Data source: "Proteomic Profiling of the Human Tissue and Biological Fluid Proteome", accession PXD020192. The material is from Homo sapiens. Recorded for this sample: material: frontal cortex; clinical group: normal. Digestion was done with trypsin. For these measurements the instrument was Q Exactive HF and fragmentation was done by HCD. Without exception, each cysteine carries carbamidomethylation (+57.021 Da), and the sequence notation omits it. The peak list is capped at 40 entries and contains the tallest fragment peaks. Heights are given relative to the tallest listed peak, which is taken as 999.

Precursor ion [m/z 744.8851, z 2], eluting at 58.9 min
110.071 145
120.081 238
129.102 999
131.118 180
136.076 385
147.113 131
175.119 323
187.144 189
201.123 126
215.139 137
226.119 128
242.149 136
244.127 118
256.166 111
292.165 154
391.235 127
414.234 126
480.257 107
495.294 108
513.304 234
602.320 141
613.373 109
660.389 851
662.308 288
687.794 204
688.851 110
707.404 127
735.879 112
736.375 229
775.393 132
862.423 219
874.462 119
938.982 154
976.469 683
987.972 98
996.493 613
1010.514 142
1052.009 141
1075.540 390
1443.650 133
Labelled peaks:
- 175.119: y1 +R
- 662.308: y6
- 775.393: y7 +L
- 862.423: y8 +S
- 976.469: y9 +N
- 1075.540: y10 +V
- 602.320: y11^2 +K
- 414.234: b4
- 513.304: b5 +V
- 495.294: b5-H2O
- 996.493: b10-NH3
- 735.879: parent-H2O^2
- 736.375: parent-NH3^2
Candidates: {"LGDKVNSLGETAER": "99%"}
PTMs: none; Backbone bonds with an ion: 7 of 13; Stretches of unproven order: L1-D3, G9-E13